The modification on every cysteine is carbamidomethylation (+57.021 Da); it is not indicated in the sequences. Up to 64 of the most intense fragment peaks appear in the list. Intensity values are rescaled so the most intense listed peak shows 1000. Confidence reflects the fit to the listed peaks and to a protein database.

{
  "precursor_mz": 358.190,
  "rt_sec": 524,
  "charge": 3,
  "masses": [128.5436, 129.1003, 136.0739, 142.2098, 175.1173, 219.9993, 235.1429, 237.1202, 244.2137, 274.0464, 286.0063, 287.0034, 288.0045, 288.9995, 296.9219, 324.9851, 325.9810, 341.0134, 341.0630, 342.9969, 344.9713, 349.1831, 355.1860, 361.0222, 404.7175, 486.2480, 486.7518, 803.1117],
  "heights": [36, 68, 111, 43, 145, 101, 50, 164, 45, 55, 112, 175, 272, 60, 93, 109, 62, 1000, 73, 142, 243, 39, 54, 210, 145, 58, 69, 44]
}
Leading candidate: TYVNTYRR - 0.99
Modified residues: none
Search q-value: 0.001
Stretches of unproven order: N4-R7
Marked peaks: {"136.0739": "imm(Y)", "175.1173": "y1", "237.1202": "a2", "355.1860": "y5++", "404.7175": "y6++", "486.2480": "y7++", "486.7518": "y7++ M+1"}

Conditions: Sample from Arabidopsis thaliana. The protein sample was treated with trypsin for digestion. MS2 spectra: HCD, acquired on Orbitrap Exploris 480.